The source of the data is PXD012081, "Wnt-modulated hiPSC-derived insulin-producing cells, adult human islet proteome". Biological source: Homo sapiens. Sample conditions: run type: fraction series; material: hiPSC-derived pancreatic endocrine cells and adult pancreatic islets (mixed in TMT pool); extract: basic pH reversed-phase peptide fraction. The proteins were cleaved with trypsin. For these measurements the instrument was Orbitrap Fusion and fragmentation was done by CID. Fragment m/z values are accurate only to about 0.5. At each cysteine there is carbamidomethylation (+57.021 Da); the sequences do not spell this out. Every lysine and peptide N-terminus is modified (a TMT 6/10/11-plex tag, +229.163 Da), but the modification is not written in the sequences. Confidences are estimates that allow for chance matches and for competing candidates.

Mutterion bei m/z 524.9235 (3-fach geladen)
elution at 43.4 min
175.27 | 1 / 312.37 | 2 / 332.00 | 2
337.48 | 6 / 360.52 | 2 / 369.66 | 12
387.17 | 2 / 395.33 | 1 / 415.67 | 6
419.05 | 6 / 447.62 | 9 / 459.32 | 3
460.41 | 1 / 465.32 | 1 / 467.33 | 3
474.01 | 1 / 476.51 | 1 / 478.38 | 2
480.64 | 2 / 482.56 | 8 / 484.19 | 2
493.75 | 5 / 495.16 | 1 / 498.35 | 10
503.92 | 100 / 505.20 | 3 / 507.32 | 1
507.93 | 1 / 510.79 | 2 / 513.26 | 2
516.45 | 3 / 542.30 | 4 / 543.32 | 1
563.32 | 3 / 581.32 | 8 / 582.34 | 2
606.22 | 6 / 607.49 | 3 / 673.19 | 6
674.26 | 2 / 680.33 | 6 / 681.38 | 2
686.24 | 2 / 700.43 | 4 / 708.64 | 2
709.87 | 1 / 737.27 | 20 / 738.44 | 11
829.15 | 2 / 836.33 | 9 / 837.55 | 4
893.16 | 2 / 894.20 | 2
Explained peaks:
459.32: y(3) +M(+15.99)HR
606.22: y(4) +M(+15.99)
737.27: y(5) +M
836.33: y(6) +V
447.62: y(7)^2+ +G
581.32: b(3) +SYT
680.33: b(4) +V
563.32: b(3)-H2O
460.41: y(3) isotope
582.34: b(3) isotope
681.38: b(4) isotope
738.44: y(5) isotope
Top hit: SYTVGVMM(+15.99)M(+15.99)HR
Posterior probability: 95%
Modifications: oxidation on M8 and oxidation on M9 | Chemical formula: C63[13C]4H110N17[15N]O19S3 | Theoretical neutral mass: 1571.7461 Da | Source protein: Serpin H1 (SERPINH1, P50454) | Protein positions: 229-239 | Order taken from the database: S1-T3, M9-R11